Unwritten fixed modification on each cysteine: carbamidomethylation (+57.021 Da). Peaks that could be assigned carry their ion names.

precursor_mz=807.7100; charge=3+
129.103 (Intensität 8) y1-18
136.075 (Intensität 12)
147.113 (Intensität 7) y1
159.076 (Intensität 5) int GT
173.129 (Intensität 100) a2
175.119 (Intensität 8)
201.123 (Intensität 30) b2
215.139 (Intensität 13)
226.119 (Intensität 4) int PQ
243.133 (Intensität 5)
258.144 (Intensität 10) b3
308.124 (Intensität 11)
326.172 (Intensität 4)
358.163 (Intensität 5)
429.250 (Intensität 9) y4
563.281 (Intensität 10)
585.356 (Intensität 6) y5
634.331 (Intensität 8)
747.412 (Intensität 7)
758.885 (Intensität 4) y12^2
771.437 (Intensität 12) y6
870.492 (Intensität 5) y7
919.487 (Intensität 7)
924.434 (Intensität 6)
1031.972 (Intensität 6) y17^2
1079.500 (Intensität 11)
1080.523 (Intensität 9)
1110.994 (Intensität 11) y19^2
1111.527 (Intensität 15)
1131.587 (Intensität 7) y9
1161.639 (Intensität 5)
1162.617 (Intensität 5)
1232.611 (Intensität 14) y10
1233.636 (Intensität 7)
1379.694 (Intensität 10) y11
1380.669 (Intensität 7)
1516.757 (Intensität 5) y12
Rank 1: SLGTSEDSQHFTCTVWRPQGK [almost certain]
Modified residues: only the fixed ones
Chemical formula: C103H157N31O35S
Mass error: -4.0 ppm
Matched intensity: 62%
Cleavages seen: 12 of 20
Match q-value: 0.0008
Measured neutral mass: 2420.108 Da

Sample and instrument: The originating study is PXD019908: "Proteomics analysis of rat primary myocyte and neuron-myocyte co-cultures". The sample was taken from Rattus norvegicus. Sample details: material: neonatal cardiomyocyte and sympathetic neuron co-culture cells; treatment: co-culture with sympathetic stellate neurons. The peptides come from proteins digested with trypsin. Mass spectrometer: Q Exactive.